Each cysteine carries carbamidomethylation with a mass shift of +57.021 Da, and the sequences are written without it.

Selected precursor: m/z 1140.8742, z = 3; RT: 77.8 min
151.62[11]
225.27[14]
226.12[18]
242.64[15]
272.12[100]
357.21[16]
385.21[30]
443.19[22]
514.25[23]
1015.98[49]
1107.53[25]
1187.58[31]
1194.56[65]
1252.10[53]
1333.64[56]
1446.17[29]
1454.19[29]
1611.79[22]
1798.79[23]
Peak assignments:
b2: 272.12
y12: 1194.56
y19^2+: 1015.98
b3: 385.21
y26^2+: 1454.19
y11: 1107.53
b4: 514.25
a3: 357.21
What it could be:
1) K[Formyl]DIENQYETQITQIEHEVSSSGQEVQSSAK (prob. 40%)
2) other (prob. 60%)

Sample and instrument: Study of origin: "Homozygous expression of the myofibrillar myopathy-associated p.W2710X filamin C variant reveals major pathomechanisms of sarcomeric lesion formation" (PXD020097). Sampled organism(s): Mus musculus. The protein sample was treated with trypsin for digestion. Mass spectrometer: Q Exactive.